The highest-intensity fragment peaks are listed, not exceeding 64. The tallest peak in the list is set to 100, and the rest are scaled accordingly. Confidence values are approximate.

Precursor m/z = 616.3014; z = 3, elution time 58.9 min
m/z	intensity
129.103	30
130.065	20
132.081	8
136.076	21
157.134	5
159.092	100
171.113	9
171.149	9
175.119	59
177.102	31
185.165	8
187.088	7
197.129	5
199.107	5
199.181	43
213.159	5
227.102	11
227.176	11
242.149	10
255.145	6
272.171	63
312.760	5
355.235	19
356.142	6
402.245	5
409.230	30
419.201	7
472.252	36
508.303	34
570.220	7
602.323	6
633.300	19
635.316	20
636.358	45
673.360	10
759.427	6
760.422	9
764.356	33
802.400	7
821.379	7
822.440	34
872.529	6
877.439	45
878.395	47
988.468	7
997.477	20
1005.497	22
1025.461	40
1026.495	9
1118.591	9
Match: RFDVDSTGFWQVHPR
Posterior probability: 90%
Formula: C84H119N25O23
Monoisotopic mass: 1845.8911 Da
Bond coverage: 10 of 14
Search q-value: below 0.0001
Ion assignments:
175.119: y1
272.171: y2
409.230: y3
508.303: y4
636.358: y5
822.440: y6
419.201: b3
633.300: b5
821.379: b7
878.395: b8
1025.461: b9
255.145: y2-17
997.477: a9
159.092: W immonium

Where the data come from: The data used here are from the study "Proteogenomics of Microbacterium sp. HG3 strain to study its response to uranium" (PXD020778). The origin of the sample is Microbacterium sp. Experimental condition: strain: HG3. The proteins had been digested by trypsin. The experiment used Q Exactive HF as its mass spectrometer.